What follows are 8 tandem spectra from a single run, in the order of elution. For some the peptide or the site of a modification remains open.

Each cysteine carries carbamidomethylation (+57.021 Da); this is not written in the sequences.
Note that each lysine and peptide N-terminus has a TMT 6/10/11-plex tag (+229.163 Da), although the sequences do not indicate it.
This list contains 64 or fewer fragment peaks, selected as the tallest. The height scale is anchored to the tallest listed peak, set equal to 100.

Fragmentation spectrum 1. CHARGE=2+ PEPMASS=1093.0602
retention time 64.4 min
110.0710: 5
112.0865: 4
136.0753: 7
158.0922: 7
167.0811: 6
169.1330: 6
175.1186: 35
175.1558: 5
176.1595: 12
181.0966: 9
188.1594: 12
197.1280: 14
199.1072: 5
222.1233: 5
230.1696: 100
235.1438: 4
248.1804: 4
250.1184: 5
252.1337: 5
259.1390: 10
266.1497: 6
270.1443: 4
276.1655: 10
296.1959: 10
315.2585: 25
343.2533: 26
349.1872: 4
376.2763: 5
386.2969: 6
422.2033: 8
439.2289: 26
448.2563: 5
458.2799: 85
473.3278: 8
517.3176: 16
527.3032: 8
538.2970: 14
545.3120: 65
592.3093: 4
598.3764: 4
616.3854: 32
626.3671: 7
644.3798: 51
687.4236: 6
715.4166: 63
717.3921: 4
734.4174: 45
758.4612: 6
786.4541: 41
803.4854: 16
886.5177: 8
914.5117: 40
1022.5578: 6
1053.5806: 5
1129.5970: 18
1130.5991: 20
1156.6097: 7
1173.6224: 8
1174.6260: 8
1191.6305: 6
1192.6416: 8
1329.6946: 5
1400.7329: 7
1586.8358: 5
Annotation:
175.1186  y(1)+
276.1655  y(2)+
439.2289  y(3)+
538.2970  y(4)+
734.4174  y(6)+
343.2533  b(1)+
458.2799  b(2)+
545.3120  b(3)+
644.3798  b(4)+
715.4166  b(5)+
786.4541  b(6)+
914.5117  b(7)+
158.0922  y(1)-NH3+
259.1390  y(2)-NH3+
422.2033  y(3)-NH3+
717.3921  y(6)-NH3+
1173.6224  y(11)-H3PO4+
527.3032  b(3)-H2O+
626.3671  b(4)-H2O+
315.2585  a(1)+
517.3176  a(3)+
616.3854  a(4)+
687.4236  a(5)+
758.4612  a(6)+
886.5177  a(7)+
169.1330  PV-CO internal
181.0966  PT-H2O internal
197.1280  PV internal
199.1072  PT internal
252.1337  PTA-H2O internal
270.1443  PTA internal
296.1959  PVV internal
112.0865  imm(R-NH3)
136.0753  imm(Y)
230.1696  tag ion
1174.6260  y(11)-H3PO4+ 13C
Suggested sequence: IDSVAAQPTATS(ph)PVVYTR
Confidence in the match: moderate
Other candidates: IDSVAAQPT(ph)ATSPVVYTR - very weak; IDSVAAQPTAT(ph)SPVVYTR - very weak
Localization is not certain.
Protein: Nuclear pore complex protein Nup153 (NUP153, P49790)
Residues: 622-639

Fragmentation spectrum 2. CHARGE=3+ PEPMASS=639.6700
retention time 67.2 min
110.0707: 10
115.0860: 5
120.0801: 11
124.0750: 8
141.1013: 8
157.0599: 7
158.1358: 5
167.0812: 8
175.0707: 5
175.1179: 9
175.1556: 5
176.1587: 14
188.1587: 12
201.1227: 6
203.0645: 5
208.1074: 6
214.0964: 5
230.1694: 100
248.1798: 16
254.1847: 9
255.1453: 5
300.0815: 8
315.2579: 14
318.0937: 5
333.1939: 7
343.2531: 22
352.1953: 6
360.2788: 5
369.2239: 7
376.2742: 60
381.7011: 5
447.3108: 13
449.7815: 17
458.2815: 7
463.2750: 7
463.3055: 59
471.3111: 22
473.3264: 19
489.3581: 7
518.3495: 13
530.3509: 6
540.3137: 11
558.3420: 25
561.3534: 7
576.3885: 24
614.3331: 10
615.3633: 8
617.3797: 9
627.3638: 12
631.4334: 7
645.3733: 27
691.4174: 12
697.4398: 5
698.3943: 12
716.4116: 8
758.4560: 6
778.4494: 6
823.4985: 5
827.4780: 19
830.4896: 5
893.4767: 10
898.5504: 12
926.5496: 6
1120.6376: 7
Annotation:
376.2742  y(1)+
463.3055  y(2)+
576.3885  y(3)+
691.4174  y(4)+
778.4494  y(5)+
893.4767  y(6)+
343.2531  b(1)+
471.3111  b(2)+
558.3420  b(3)+
645.3733  b(4)+
758.4560  b(5)+
627.3638  b(4)-H2O+
827.4780  b(6)-H3PO4+
926.5496  b(7)-H3PO4+
315.2579  a(1)+
530.3509  a(3)+
617.3797  a(4)+
157.0599  SS-H2O internal
175.0707  SS internal
201.1227  SL internal
203.0645  N(deam)S internal
300.0815  N(deam)SD-H2O internal
318.0937  N(deam)SD internal
230.1694  tag ion
Suggested sequence: IQSSLS(ph)VN(deam)SDISK
Confidence in the match: strong
Other candidates: IQSSLS(ph)VNSDISK with an M+1 precursor - very weak
The 1 Da shift has two readings: isotope or deamidation.
Protein: MyoD family inhibitor domain-containing protein (MDFIC, Q9P1T7)
Residues: 135-147
Residues whose order the peaks leave open: S6-V7

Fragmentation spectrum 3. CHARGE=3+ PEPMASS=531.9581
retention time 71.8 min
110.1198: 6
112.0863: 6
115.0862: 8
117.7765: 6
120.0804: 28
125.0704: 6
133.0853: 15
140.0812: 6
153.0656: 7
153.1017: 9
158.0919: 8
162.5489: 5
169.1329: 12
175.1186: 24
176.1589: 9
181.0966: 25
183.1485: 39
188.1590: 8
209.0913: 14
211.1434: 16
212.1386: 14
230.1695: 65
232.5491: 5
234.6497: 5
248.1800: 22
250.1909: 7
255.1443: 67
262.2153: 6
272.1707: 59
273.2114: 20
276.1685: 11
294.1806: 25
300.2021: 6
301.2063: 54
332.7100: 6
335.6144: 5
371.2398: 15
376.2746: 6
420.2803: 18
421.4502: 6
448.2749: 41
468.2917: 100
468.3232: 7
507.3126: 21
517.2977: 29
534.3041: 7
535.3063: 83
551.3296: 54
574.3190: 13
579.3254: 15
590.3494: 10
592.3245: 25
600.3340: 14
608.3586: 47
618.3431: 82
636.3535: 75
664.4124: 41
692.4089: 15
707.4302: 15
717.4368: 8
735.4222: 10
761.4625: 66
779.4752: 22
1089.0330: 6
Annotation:
175.1186  y(1)+
272.1707  y(2)+
371.2398  y(3)+
468.2917  y(4)+
234.6497  y(4)++
301.2063  b(1)+
448.2749  b(2)+
535.3063  b(3)+
636.3535  b(4)+
735.4222  b(5)+
158.0919  y(1)-NH3+
255.1443  y(2)-NH3+
551.3296  y(5)-H3PO4+
276.1685  y(5)-H3PO4++
664.4124  y(6)-H3PO4+
332.7100  y(6)-H3PO4++
761.4625  y(7)-H3PO4+
517.2977  b(3)-H2O+
618.3431  b(4)-H2O+
273.2114  a(1)+
420.2803  a(2)+
507.3126  a(3)+
608.3586  a(4)+
707.4302  a(5)+
183.1485  PL-CO internal
211.1434  PL internal
294.1806  PVP internal
112.0863  imm(R-NH3)
120.0804  imm(F)
230.1695  tag ion
Suggested sequence: AFSTVPLT(ph)PVPR
Confidence in the match: very strong
Other candidates: n/a
Protein: Cip1-interacting zinc finger protein (CIZ1, Q9ULV3)
Residues: 560-571
Residues whose order the peaks leave open: P6-T8

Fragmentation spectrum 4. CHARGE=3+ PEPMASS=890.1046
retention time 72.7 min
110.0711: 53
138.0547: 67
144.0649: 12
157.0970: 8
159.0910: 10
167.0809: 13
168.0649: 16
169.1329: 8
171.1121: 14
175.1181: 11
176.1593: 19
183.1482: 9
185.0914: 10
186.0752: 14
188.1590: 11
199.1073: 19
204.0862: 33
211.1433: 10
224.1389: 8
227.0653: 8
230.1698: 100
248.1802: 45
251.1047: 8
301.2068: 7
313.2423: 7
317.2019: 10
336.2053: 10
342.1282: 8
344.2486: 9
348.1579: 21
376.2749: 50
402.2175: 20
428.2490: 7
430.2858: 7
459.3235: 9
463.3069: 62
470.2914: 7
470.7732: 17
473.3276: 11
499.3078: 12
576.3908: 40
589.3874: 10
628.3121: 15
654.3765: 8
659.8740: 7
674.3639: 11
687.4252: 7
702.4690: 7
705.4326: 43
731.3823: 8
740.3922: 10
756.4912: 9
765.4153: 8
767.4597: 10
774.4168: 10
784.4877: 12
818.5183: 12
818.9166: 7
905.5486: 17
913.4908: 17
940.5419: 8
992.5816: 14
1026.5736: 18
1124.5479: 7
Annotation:
376.2749  y(1)+
463.3069  y(2)+
576.3908  y(3)+
705.4326  y(4)+
818.5183  y(5)+
905.5486  y(6)+
992.5816  y(7)+
336.2053  b(4)++
784.4877  b(5)+
687.4252  y(4)-H2O+
470.2914  b(2)-NH3+
654.3765  b(4)-NH3+
767.4597  b(5)-NH3+
940.5419  b(7)-H3PO4+
470.7732  b(7)-H3PO4++
459.3235  a(2)+
756.4912  a(5)+
230.1698  tag ion
Suggested sequence: RTPSLSS(ph)LNS(ph)QDSSIEISK with an M+1 precursor
Confidence in the match: moderate
Other candidates: RTPSLS(ph)SLNS(ph)QDSSIEISK with an M+1 precursor - very weak
Localization is not certain.
Protein: Kinase D-interacting substrate of 220 kDa (KIDINS220, Q9ULH0)
Residues: 1356-1374

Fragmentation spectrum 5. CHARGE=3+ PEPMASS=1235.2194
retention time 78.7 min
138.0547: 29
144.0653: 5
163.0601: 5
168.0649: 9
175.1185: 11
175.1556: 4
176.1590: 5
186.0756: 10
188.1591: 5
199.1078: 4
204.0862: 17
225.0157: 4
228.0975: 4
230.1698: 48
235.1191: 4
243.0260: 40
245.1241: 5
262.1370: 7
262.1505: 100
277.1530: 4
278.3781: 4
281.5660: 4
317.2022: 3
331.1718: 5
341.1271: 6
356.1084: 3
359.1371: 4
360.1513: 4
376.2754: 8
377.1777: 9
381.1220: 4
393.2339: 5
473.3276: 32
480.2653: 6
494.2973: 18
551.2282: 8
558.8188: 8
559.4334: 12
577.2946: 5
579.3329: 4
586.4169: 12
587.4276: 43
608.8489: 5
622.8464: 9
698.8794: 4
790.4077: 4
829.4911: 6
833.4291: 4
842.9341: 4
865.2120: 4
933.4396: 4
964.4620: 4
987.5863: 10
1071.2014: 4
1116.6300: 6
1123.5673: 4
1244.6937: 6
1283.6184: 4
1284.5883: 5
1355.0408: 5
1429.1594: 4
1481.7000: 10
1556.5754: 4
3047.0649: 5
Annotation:
175.1185  y(1)+
262.1505  y(2)+
377.1777  y(3)+
577.2946  y(5)+
790.4077  y(7)+
1123.5673  y(10)+
1481.7000  y(13)+
587.4276  b(1)+
987.5863  b(5)+
494.2973  b(5)++
1116.6300  b(6)+
558.8188  b(6)++
1244.6937  b(7)+
622.8464  b(7)++
245.1241  y(2)-NH3+
360.1513  y(3)-NH3+
559.4334  a(1)+
199.1078  PT internal
277.1530  YL internal
341.1271  PTC-H2O internal
359.1371  PTC internal
381.1220  CGY internal
230.1698  tag ion
Suggested sequence: KPSTDEQT(ph)S(ph)SAEEDVPTCGYLNVLSN(deam)SR
Confidence in the match: strong
Other candidates: n/a
Protein: Actin filament-associated protein 1 (AFAP1, Q8N556)
Residues: 334-361
Residues whose order the peaks leave open: P2-D5, T8-V15, P16-C18, G19-L21, N22-V23, L24-S25

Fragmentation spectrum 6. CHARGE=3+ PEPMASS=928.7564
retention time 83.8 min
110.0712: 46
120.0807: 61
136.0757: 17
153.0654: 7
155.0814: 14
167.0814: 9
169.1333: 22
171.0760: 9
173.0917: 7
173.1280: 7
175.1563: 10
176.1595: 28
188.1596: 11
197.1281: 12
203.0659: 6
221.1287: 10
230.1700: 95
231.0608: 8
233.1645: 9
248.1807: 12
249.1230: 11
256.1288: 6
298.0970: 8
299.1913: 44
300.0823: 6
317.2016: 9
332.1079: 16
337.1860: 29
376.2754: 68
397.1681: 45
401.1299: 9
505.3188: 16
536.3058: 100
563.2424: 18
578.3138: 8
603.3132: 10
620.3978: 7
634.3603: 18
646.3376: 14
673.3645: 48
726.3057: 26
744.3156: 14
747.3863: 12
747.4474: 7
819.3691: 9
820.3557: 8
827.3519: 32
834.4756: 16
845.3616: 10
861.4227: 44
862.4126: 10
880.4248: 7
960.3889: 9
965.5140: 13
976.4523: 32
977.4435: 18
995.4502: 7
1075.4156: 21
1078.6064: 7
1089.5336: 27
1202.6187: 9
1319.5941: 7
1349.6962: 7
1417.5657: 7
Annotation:
376.2754  y(1)+
536.3058  y(2)+
673.3645  y(3)+
337.1860  y(3)++
861.4227  y(5)+
976.4523  y(6)+
1089.5336  y(7)+
1202.6187  y(8)+
1349.6962  y(9)+
397.1681  b(1)+
744.3156  b(4)+
845.3616  b(5)+
960.3889  b(6)+
1075.4156  b(7)+
563.2424  b(3)-H2O+
646.3376  b(4)-H3PO4+
726.3057  b(4)-H2O+
747.3863  b(5)-H3PO4+
827.3519  b(5)-H2O+
862.4126  b(6)-H3PO4+
977.4435  b(7)-H3PO4+
1417.5657  b(11)-H2O+
155.0814  TA-H2O internal
173.0917  TA internal
203.0659  DS internal
221.1287  TF-CO internal
231.0608  N(deam)D internal
249.1230  TF internal
298.0970  HC internal
332.1079  TN(deam)D internal
110.0712  imm(H)
120.0807  imm(F)
136.0757  imm(Y)
230.1700  tag ion
Suggested sequence: S(ph)PSYTN(deam)DSTATFIIDGMHCK
Confidence in the match: strong
Other candidates: n/a
Protein: Copper-transporting ATPase 1 (ATP7A, Q04656)
Residues: 270-289
Residues whose order the peaks leave open: P2-Y4, S8-T11, G16-M17

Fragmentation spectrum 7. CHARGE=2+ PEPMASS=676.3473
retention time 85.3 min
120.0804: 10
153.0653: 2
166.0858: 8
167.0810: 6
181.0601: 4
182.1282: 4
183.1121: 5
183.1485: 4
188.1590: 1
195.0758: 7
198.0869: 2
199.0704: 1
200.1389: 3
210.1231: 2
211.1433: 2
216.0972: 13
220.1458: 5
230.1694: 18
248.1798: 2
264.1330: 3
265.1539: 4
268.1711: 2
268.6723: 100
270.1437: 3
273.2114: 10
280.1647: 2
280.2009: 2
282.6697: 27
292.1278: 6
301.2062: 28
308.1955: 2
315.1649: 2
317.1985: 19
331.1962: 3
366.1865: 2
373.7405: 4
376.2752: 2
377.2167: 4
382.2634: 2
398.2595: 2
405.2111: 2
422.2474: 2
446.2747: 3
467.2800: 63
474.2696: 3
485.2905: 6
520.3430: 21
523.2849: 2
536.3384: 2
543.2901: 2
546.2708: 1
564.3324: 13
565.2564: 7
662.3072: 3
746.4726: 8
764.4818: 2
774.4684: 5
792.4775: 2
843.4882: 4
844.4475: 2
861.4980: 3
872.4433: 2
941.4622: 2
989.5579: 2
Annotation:
166.0858  y(1)+
265.1539  y(2)+
301.2062  b(1)+
398.2595  b(2)+
565.2564  b(3)+
662.3072  b(4)+
872.4433  b(6)+
467.2800  b(3)-H3PO4+
564.3324  b(4)-H3PO4+
774.4684  b(6)-H3PO4+
861.4980  b(7)-H3PO4+
941.4622  b(7)-H2O+
989.5579  b(8)-H3PO4+
273.2114  a(1)+
844.4475  a(6)+
308.1955  PPL internal
315.1649  SQV internal
523.2849  PPLSQ internal
120.0804  imm(F)
230.1694  tag ion
Suggested sequence: APS(ph)PPLSQVF
Confidence in the match: very strong
Other candidates: n/a
Protein: Eukaryotic translation initiation factor 4E transporter (EIF4ENIF1, Q9NRA8)
Residues: 562-571
Residues whose order the peaks leave open: P5-L6, S7-Q8

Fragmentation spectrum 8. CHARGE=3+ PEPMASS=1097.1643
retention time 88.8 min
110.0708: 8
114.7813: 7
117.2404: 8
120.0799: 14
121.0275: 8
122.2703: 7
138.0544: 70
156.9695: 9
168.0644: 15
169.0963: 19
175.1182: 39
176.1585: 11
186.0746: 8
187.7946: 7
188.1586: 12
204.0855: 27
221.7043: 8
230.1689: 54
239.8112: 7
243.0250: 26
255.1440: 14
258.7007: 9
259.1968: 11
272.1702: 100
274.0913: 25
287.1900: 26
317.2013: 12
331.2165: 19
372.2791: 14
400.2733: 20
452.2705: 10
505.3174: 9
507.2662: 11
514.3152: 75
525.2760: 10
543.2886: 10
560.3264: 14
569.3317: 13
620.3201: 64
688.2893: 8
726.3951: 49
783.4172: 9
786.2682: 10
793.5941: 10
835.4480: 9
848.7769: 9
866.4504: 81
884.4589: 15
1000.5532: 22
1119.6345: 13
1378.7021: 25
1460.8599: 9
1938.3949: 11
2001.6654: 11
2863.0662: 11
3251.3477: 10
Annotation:
175.1182  y(1)+
272.1702  y(2)+
287.1900  b(1)+
400.2733  b(2)+
514.3152  b(3)+
726.3951  b(5)+
783.4172  b(6)+
884.4589  b(7)+
255.1440  y(2)-NH3+
525.2760  y(5)-H3PO4+
569.3317  y(9)-H3PO4++
866.4504  b(7)-H2O+
259.1968  a(1)+
372.2791  a(2)+
169.0963  PA internal
120.0799  imm(F)
230.1689  tag ion
Suggested sequence: GLNPDGTPALS(ph)T(ph)LGGFS(ph)PASKPSS(ph)PR
Confidence in the match: very weak
Other candidates: GLNPDGTPALS(ph)T(ph)LGGFS(ph)PAS(ph)KPSSPR - very weak; GLNPDGT(ph)PALS(ph)TLGGFS(ph)PASKPSS(ph)PR - very weak; GLNPDGT(ph)PALS(ph)TLGGFS(ph)PAS(ph)KPSSPR - very weak
Localization is not certain.

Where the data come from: In terms of species, the sample is from Homo sapiens. Sample conditions: strain: KKU-100; material: biliary tract cancer cells; extract: IMAC phosphopeptide enrichment. The protease used was trypsin. The experiment used Q Exactive as its mass spectrometer.